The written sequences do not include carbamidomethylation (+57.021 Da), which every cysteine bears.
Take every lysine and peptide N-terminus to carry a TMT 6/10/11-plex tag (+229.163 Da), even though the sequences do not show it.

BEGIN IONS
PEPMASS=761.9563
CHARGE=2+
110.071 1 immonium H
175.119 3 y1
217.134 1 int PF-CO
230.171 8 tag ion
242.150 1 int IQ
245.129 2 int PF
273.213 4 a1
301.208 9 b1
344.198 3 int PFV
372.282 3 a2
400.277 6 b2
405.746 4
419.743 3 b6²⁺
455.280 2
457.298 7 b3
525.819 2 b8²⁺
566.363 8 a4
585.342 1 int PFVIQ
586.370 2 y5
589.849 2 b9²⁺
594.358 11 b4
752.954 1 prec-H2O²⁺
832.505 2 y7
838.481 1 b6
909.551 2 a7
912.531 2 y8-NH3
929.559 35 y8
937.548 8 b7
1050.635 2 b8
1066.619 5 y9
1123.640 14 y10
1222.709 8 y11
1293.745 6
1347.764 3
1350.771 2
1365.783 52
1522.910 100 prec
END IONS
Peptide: AVGHPFVIQLGR
Reliability: 99%
Competing matches: -
Chemical formula: C68[13C]4H116N19[15N]O16
Monoisotopic mass: 1521.8983 Da
Share of listed intensity explained: 79%
Backbone bonds with an ion: 10 of 11
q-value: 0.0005
Species: Mus musculus

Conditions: Sample origin: Mus musculus. Sample details: strain: C57BL/6J background; material: liver; tmt channels: wild type and ob/ob mouse livers. The proteins had been digested by trypsin. Mass spectrometer used: Orbitrap Fusion Lumos. Charge deconvolution was applied to those fragments whose charge was readable.